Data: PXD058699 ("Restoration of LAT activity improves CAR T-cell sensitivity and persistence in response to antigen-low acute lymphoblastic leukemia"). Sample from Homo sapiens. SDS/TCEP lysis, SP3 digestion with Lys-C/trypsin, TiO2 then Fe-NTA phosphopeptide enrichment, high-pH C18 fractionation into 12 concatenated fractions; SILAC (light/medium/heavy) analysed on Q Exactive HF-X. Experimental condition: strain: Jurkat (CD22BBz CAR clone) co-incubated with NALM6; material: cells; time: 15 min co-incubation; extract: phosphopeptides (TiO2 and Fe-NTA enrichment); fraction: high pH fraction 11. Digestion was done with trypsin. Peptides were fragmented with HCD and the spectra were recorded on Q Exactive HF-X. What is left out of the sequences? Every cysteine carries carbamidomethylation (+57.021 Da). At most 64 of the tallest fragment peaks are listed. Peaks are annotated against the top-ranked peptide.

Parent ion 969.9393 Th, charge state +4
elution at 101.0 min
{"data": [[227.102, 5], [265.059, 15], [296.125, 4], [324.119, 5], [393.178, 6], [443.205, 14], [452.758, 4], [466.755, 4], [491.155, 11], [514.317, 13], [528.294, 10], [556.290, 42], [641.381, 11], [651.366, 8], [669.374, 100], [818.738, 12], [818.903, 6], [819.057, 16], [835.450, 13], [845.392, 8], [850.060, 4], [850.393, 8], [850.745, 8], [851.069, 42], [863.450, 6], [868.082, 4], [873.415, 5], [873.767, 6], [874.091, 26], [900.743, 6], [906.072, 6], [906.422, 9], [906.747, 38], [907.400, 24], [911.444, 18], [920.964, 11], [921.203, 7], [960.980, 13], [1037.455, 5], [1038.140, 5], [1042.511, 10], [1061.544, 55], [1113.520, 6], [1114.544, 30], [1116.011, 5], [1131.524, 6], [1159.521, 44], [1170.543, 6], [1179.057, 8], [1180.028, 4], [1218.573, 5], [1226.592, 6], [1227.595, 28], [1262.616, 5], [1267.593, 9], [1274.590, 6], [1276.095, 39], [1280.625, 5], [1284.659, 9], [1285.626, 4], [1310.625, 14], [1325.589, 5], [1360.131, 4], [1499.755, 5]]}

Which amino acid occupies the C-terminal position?
The residue is lysine (K).

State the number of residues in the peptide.
35 amino acid residues.

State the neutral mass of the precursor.
The m/z less the proton mass (1.00728), all multiplied by 4, is 3875.728 Da.

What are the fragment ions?
227.102 (int. PE), 265.059 (int. PS[Phospho]), 443.205 (b(4)), 466.755 (b(9)-H3PO4(2+)), 491.155 (int. PS[Phospho]PE), 514.317 (y(4)), 528.294 (a(5)), 556.290 (b(5)), 641.381 (a(6)), 651.366 (b(6)-H2O), 669.374 (b(6)), 818.738 (y(23)(3+)), 818.903 (y(15)(2+)), 835.450 (b(8)-H3PO4), 863.450 (y(7)), 906.747 (y(25)(3+)), 911.444 (y(17)(2+)), 960.980 (y(18)(2+)), 1042.511 (y(19)(2+)), 1061.544 (b(10)-H3PO4), 1114.544 (y(10)), 1131.524 (a(10)), 1159.521 (b(10)), 1170.543 (y(22)-NH3(2+)), 1179.057 (y(22)(2+)), 1218.573 (y(23)-H2O(2+)), 1227.595 (y(23)(2+)), 1284.659 (y(12)), 1310.625 (y(25)-H3PO4(2+)), 1325.589 (b(12)-H3PO4), 1499.755 (y(14))

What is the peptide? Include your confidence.
SFAHLLPS[Phospho]PEPS[Phospho]PEGSYVGQHSQGLGGHYADSYLK[Label:2H(4)] (high, 98%)

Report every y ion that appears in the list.
y4, y7, y10, y12, y14, y15, y17, y18, y19, y22, y23 and y25.

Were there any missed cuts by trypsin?
Zero.

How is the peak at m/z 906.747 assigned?
m/z 906.747 represents y(25)(3+), namely the last 25 residues (PSPEGSYVGQHSQGLGGHYADSYLK), charge 3+.

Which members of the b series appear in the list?
b4, b5, b6 and b10.